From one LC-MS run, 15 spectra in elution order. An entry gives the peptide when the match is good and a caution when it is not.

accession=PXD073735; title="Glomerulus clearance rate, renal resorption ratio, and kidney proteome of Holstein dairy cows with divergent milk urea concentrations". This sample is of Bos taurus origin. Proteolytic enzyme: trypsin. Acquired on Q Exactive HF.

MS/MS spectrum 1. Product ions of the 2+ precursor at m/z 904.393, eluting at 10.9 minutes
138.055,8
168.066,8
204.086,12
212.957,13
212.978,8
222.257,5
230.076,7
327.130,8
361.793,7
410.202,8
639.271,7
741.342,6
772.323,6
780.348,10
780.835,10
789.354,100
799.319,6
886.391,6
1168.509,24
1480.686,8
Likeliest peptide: NDPPNTPNSSSSSSSSNK with an M+1 precursor
How sure: 60%
Alternatives: none
Measured neutral mass: 1806.771 Da (M+1 peak)
Peak annotations:
| m/z | ion |
|---|---|
| 789.354 | y16++ |
| 1168.509 | y12 |
| 780.835 | y16-NH3++ |
| 780.348 | y16-H2O++ |
| 327.130 | b3 |
| 410.202 | PPNT internal |
| 639.271 | b6 |
| 230.076 | b2 |

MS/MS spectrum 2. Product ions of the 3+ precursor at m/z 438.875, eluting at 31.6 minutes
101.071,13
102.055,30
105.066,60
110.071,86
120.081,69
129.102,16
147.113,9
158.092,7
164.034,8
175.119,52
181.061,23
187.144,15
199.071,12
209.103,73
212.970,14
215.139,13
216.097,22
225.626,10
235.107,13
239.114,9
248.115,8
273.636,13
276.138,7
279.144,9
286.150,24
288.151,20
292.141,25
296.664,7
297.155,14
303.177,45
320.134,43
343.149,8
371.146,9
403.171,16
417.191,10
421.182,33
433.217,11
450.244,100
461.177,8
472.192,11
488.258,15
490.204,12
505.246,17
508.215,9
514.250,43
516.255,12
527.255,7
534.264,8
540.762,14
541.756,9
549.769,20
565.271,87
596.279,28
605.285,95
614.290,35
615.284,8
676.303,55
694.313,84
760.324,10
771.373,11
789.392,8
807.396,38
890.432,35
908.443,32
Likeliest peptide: SQ[Ammonia-loss]AHTLEDFQR
How sure: 65%
Alternatives: none
Measured neutral mass: 1313.603 Da
Peak annotations:
| m/z | ion |
|---|---|
| 450.244 | y3 |
| 605.285 | y10-H2O++ |
| 565.271 | y4 |
| 110.071 | imm(H) |
| 694.313 | y5 |
| 209.103 | AH internal |
| 120.081 | imm(F) |
| 676.303 | y5-H2O |
| 175.119 | y1 |
| 303.177 | y2 |
| 320.134 | Q[Ammonia-loss]AH internal |
| 514.250 | y8-H2O++ |
| 807.396 | y6 |
| 614.290 | y10++ |
| 890.432 | y7-H2O |
| 421.182 | Q[Ammonia-loss]AHT internal |
| 908.443 | y7 |
| 102.055 | imm(E) |
| 286.150 | y2-NH3 |
| 181.061 | b2-H2O |
| 549.769 | y9-H2O++ |
| 187.144 | TL-CO internal |
| 101.071 | imm(Q) |
| 215.139 | TL internal |
| 490.204 | b5-H2O |
| 199.071 | b2 |
| 433.217 | y3-NH3 |
| 225.626 | y3++ |
| 239.114 | HT internal |
| 508.215 | b5 |
| 789.392 | y6-H2O |
| 158.092 | y1-NH3 |

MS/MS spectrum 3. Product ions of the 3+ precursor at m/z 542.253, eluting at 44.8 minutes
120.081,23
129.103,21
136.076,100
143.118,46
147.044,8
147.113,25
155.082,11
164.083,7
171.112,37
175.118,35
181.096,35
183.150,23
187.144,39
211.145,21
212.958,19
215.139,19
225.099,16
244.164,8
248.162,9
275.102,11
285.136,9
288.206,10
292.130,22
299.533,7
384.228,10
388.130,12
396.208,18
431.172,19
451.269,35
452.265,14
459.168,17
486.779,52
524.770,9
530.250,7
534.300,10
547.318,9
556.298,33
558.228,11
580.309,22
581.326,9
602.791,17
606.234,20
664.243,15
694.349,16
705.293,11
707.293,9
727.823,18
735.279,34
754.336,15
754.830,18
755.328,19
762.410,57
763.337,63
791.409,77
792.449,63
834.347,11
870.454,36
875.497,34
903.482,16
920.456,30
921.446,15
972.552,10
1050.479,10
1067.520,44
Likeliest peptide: VAM[Dioxidation]SHFEPNEYIR
How sure: 85%
Alternatives: none
Cleavages seen: 11 of 12
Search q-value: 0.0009
Measured neutral mass: 1623.737 Da
Stretches of unproven order: M3-S4
Peak annotations:
| m/z | ion |
|---|---|
| 136.076 | imm(Y) |
| 791.409 | y6 |
| 763.337 | y12++ |
| 143.118 | a2 |
| 1067.520 | y8 |
| 171.112 | b2 |
| 175.118 | y1 |
| 451.269 | y3 |
| 920.456 | y7 |
| 120.081 | imm(F) |
| 580.309 | y4 |
| 755.328 | y12-NH3++ M+1 |
| 727.823 | y11++ |
| 754.830 | y12-NH3++ |
| 396.208 | y6++ |
| 459.168 | AM[Dioxidation]SH internal |
| 602.791 | y9++ |
| 225.099 | SH internal |
| 694.349 | y5 |
| 754.336 | y12-H2O++ |
| 388.130 | M[Dioxidation]SH internal |
| 834.347 | b7 |
| 558.228 | b5 |
| 705.293 | b6 |
| 288.206 | y2 |
| 1050.479 | y8-NH3 |
| 285.136 | HF internal |

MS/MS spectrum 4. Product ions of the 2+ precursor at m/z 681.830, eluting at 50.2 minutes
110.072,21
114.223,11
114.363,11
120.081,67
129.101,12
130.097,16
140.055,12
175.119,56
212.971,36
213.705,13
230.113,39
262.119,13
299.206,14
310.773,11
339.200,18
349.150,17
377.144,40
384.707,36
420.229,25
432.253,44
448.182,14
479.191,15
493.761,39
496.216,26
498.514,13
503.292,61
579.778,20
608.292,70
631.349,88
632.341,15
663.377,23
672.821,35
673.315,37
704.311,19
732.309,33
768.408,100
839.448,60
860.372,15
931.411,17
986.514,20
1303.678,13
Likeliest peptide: FGGDFAHQASVAR
How sure: 99%
Alternatives: none
Cleavages seen: 10 of 12
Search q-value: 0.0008
Measured neutral mass: 1361.645 Da
Stretches of unproven order: S10-A12
Peak annotations:
| m/z | ion |
|---|---|
| 768.408 | y7 |
| 631.349 | y6 |
| 608.292 | y12++ |
| 120.081 | imm(F) |
| 503.292 | y5 |
| 839.448 | y8 |
| 175.119 | y1 |
| 432.253 | y4 |
| 377.144 | b4 |
| 493.761 | y9++ |
| 673.315 | precursor-NH3++ |
| 384.707 | y7++ |
| 672.821 | precursor-H2O++ |
| 732.309 | b7 |
| 420.229 | y8++ |
| 110.072 | imm(H) |
| 986.514 | y9 |
| 579.778 | y11++ |
| 704.311 | a7 |
| 349.150 | a4 |
| 931.411 | b9 |
| 860.372 | b8 |
| 262.119 | b3 |

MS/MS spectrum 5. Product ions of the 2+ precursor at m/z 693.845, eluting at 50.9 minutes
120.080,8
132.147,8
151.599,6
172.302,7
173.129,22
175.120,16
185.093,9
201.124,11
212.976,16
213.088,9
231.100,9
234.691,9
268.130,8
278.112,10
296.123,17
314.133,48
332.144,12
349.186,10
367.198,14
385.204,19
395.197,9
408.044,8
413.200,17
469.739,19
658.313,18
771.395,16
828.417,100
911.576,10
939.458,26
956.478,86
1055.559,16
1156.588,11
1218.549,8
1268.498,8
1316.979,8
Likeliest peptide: ETTVQGLD[Dehydrated]GLSER
How sure: 35%
Alternatives: ETTVQGLDGLS[Dehydrated]ER [25%]; ETTVQGLDGLSE[Dehydrated]R [20%]
Positional isomers that this scan does not fully resolve.
Measured neutral mass: 1385.675 Da
Peak annotations for the first candidate:
| m/z | ion |
|---|---|
| 828.417 | y8 |
| 956.478 | y9 |
| 314.133 | b3-H2O |
| 939.458 | y9-NH3 |
| 173.129 | TV-CO internal |
| 469.739 | y9-H2O++ |
| 658.313 | y6 |
| 413.200 | b4-H2O |
| 771.395 | y7 |
| 175.120 | y1 |
| 1055.559 | y10 |
| 332.144 | b3 |
| 201.124 | TV internal |
| 1156.588 | y11 |
| 213.088 | b2-H2O |
| 231.100 | b2 |
| 268.130 | GLD[Dehydrated] internal |

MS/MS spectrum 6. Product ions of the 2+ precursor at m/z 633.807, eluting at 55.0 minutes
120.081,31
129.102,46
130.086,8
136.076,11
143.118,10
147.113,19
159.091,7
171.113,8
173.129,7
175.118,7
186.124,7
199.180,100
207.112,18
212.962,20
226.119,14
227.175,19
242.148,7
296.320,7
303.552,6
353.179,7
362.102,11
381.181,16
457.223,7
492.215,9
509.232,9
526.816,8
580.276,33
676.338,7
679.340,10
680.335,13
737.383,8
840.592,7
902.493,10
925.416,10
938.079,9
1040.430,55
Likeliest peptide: LIDDMVAQAM[Dioxidation]K
How sure: 85%
Alternatives: none
Cleavages seen: 8 of 10
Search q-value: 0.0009
Measured neutral mass: 1265.599 Da
Stretches of unproven order: A9-M10
Peak annotations:
| m/z | ion |
|---|---|
| 199.180 | a2 |
| 1040.430 | y9 |
| 129.102 | y1-H2O |
| 580.276 | y5 |
| 227.175 | b2 |
| 147.113 | y1 |
| 381.181 | y3 |
| 362.102 | DDM internal |
| 679.340 | y6 |
| 143.118 | VA-CO internal |
| 925.416 | y8 |
| 492.215 | y4-NH3 |
| 509.232 | y4 |
| 171.113 | VA internal |
| 130.086 | y1-NH3 |
| 457.223 | b4 |

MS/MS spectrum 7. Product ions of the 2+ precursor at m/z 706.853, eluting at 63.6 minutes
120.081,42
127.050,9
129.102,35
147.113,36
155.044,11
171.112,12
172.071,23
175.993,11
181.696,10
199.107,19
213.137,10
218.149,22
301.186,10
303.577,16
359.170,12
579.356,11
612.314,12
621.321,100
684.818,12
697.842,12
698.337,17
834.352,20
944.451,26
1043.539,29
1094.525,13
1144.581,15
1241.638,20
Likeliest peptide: GNPTVEVDLFTAK plus a sodium ion in place of a proton (+21.982 Da), site not determined
How sure: 90%
Alternatives: none
Measured neutral mass: 1411.691 Da
Peak annotations:
| m/z | ion |
|---|---|
| 621.321 | y11++ |
| 120.081 | imm(F) |
| 147.113 | y1 |
| 129.102 | y1-H2O |
| 1043.539 | y9 |
| 944.451 | y8 |
| 172.071 | b2 |
| 218.149 | y2 |
| 834.352 | b8 |
| 1241.638 | y11 |
| 199.107 | PT internal |
| 698.337 | precursor-NH3++ |
| 1144.581 | y10 |
| 1094.525 | b10 |
| 612.314 | y11-H2O++ |
| 697.842 | precursor-H2O++ |
| 171.112 | PT-CO internal |
| 579.356 | y5 |
| 155.044 | b2-NH3 |
| 301.186 | y3-H2O |

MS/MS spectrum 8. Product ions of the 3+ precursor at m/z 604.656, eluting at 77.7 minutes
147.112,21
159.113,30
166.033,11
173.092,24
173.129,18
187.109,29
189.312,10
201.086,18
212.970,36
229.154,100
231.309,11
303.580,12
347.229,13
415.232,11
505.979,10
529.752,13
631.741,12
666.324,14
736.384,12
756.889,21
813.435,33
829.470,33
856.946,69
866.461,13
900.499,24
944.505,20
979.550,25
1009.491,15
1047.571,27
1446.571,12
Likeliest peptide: VSLDVNHFAPE[Methyl]ELTVK
How sure: 45%
Alternatives: VSLDVNHFAPEE[Methyl]LTVK [45%]
Positional isomers that this scan does not fully resolve.
Measured neutral mass: 1810.946 Da
Peak annotations for the first candidate:
| m/z | ion |
|---|---|
| 229.154 | y2-NH3 |
| 856.946 | y15++ |
| 829.470 | y7 |
| 813.435 | y14++ |
| 159.113 | a2 |
| 187.109 | b2 |
| 1047.571 | y9 |
| 900.499 | y8 |
| 147.112 | y1 |
| 756.889 | y13++ |
| 347.229 | y3 |
| 415.232 | y7++ |

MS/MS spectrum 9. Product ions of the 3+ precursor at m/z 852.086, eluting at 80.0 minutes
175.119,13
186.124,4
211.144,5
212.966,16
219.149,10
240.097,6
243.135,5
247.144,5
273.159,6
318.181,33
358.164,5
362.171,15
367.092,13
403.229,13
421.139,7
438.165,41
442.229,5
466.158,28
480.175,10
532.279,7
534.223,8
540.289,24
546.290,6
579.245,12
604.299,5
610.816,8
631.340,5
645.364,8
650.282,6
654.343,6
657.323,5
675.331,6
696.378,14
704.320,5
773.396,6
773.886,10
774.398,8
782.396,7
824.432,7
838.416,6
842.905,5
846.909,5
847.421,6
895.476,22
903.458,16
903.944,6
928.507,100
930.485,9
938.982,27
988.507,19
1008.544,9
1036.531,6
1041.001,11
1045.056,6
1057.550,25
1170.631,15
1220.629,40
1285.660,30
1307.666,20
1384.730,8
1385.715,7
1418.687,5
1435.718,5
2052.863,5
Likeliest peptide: TC[Trioxidation]NVLVALEQQSPDIAQGVHLDR
How sure: 85%
Alternatives: none
Cleavages seen: 17 of 22
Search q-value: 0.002
Measured neutral mass: 2553.236 Da
Stretches of unproven order: T1-N3, P13-D14, G18-V19, L21-D22
Peak annotations:
| m/z | ion |
|---|---|
| 438.165 | a4 |
| 1220.629 | y11 |
| 466.158 | b4 |
| 938.982 | y17++ |
| 540.289 | y4 |
| 895.476 | y8 |
| 1307.666 | y12 |
| 988.507 | y18++ |
| 903.458 | y16++ |
| 696.378 | y6 |
| 175.119 | y1 |
| 403.229 | y3 |
| 367.092 | b3 |
| 579.245 | b5 |
| 773.886 | y14-NH3++ |
| 1008.544 | y9 |
| 610.816 | y11++ |
| 782.396 | y14++ |
| 824.432 | y7 |
| 773.396 | y14-H2O++ |
| 654.343 | y12++ |
| 1045.056 | y19++ |
| 838.416 | y15-NH3++ |
| 1036.531 | y19-NH3++ |
| 1435.718 | y13 |
| 846.909 | y15++ |
| 243.135 | LE internal |
| 442.229 | ALEQ internal |
| 1418.687 | y13-NH3 |

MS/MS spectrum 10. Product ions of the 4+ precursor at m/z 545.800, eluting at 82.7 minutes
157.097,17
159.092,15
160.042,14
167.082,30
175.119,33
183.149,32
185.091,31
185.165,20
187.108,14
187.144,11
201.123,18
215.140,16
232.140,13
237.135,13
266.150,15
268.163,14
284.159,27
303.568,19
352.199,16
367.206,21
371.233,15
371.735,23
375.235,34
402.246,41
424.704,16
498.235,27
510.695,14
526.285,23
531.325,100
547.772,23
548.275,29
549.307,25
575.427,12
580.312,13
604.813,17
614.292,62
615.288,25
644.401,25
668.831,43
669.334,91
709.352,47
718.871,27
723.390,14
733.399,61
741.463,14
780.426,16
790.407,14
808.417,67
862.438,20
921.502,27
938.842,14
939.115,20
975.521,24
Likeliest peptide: TLHVEEVIPSVIEPSFGLGR with an M+1 precursor
How sure: 99%
Alternatives: none
Cleavages seen: 13 of 19
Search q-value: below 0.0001
Measured neutral mass: 2179.171 Da (M+1 peak)
Stretches of unproven order: T1-L2, V4-E5, P9-V11, P14-S15, G17-L18
Peak annotations:
| m/z | ion |
|---|---|
| 808.417 | b7 |
| 733.399 | y7 |
| 709.352 | b6 |
| 402.246 | y4 |
| 175.119 | y1 |
| 284.159 | PSV internal |
| 921.502 | b8 |
| 549.307 | y5 |
| 975.521 | y9 |
| 526.285 | PSVIE internal |
| 367.206 | y7++ |
| 862.438 | y8 |
| 215.140 | b2 |
| 352.199 | b3 |
| 780.426 | a7 |
| 266.150 | PSV-H2O internal |
| 790.407 | b7-H2O |
| 232.140 | y2 |
| 580.312 | b5 |
| 187.144 | a2 |

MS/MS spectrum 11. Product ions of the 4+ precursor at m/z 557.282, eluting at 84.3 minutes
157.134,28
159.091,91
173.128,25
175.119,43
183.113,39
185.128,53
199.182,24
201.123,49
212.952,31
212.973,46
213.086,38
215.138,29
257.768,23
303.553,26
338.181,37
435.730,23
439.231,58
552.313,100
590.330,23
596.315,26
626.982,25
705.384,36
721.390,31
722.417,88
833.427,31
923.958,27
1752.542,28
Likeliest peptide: IAIPDFGTGAMENWGLITYR with an M+1 precursor
How sure: 90%
Alternatives: none
Cleavages seen: 6 of 19
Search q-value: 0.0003
Measured neutral mass: 2225.099 Da (M+1 peak)
Stretches of unproven order: I1-A2, I3-W14, G15-L16
Peak annotations:
| m/z | ion |
|---|---|
| 552.313 | y4 |
| 159.091 | imm(W) |
| 722.417 | y6 |
| 439.231 | y3 |
| 185.128 | b2 |
| 175.119 | y1 |
| 213.086 | PD internal |
| 338.181 | y2 |
| 705.384 | y6-NH3 |
| 215.138 | IT internal |
| 157.134 | a2 |

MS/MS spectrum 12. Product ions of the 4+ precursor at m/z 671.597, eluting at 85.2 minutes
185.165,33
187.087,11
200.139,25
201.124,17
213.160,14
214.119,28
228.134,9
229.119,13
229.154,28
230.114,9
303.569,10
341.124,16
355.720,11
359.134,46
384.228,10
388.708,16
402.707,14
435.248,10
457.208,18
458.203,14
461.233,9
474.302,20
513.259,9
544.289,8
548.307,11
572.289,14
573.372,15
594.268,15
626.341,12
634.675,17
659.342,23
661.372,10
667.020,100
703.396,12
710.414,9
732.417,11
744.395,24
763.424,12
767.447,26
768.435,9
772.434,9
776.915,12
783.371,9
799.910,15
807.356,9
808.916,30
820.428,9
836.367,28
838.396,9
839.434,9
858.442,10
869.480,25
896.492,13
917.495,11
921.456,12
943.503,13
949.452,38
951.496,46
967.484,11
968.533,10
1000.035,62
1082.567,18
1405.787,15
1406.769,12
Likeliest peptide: DGWVNLPPFDHPLIWEGHVSLVR
How sure: 99%
Alternatives: none
Cleavages seen: 11 of 22
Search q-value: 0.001
Measured neutral mass: 2682.359 Da
Stretches of unproven order: D1-W3, N5-L6, P8-H11, P12-I14, S20-R23
Peak annotations:
| m/z | ion |
|---|---|
| 667.020 | y17+++ |
| 1000.035 | y17++ |
| 951.496 | y16++ |
| 359.134 | b3 |
| 185.165 | LV-CO internal |
| 214.119 | VN internal |
| 767.447 | y7 |
| 200.139 | NL-CO internal |
| 474.302 | y4 |
| 1082.567 | y9 |
| 457.208 | PPFD internal |
| 634.675 | y16+++ |
| 201.124 | SL internal |
| 341.124 | b3-H2O |
| 573.372 | y5 |
| 1405.787 | y12 |
| 594.268 | PPFDH internal |
| 458.203 | b4 |
| 213.160 | LV internal |
| 896.492 | y8 |
| 703.396 | y12++ |
| 763.424 | y13-NH3++ |
| 355.720 | y6++ |
| 384.228 | y7++ |
| 228.134 | NL internal |
| 820.428 | y14-H2O++ |

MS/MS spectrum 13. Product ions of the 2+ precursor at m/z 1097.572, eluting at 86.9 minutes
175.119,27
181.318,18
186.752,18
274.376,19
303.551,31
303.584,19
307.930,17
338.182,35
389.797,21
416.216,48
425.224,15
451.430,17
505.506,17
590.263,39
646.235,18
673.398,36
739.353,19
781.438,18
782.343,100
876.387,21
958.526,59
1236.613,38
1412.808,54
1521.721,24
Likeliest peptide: LVPLLDIGDIIIDGGNSEYR plus a sodium ion in place of a proton (+21.982 Da), site not determined
How sure: 40%
Alternatives: none
Measured neutral mass: 2193.129 Da
Peak annotations:
| m/z | ion |
|---|---|
| 782.343 | y7 |
| 958.526 | b9 |
| 1412.808 | b13 |
| 1236.613 | y11 |
| 673.398 | b6 |
| 338.182 | y2 |
| 175.119 | y1 |

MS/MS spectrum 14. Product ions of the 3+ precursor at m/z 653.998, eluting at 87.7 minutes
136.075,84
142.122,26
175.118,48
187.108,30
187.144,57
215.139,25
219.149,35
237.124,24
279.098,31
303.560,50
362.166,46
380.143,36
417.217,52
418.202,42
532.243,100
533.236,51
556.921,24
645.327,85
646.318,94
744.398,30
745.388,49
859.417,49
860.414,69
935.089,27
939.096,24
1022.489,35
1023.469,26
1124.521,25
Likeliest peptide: LTFVDFLTYDVLDQN[Deamidated]R
How sure: 80%
Alternatives: LTFVDFLTYDVLDQ[Deamidated]NR [15%]
Positional isomers that this scan does not fully resolve.
Measured neutral mass: 1958.972 Da
Peak annotations for the first candidate:
| m/z | ion |
|---|---|
| 646.318 | y5 |
| 136.075 | imm(Y) |
| 860.414 | y7 |
| 187.144 | a2 |
| 533.236 | y4 |
| 745.388 | y6 |
| 175.118 | y1 |
| 418.202 | y3 |
| 380.143 | TYD internal |
| 279.098 | YD internal |
| 1023.469 | y8 |
| 1124.521 | y9 |
| 215.139 | b2 |

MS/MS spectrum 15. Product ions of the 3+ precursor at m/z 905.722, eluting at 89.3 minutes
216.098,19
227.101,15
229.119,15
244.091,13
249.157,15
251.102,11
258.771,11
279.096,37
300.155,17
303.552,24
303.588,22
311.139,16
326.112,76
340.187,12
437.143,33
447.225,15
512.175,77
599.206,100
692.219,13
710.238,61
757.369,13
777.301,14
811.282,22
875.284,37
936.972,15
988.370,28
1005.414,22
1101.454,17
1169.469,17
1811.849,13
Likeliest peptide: YDTSYFVEYFALDLLM[Oxidation]ESGEC[Trioxidation]R
How sure: 40%
Alternatives: none
Measured neutral mass: 2714.144 Da
Peak annotations:
| m/z | ion |
|---|---|
| 599.206 | y5 |
| 512.175 | y4 |
| 326.112 | y2 |
| 710.238 | y6-H2O |
| 875.284 | y7 |
| 279.096 | b2 |
| 437.143 | y3-H2O |
| 988.370 | y8 |
| 811.282 | y7-CH4SO |
| 1005.414 | b8 |
| 1101.454 | y9 |
| 300.155 | ALD internal |
| 311.139 | YF internal |
| 447.225 | FALD internal |
| 229.119 | VE internal |
| 777.301 | b6 |
| 251.102 | a2 |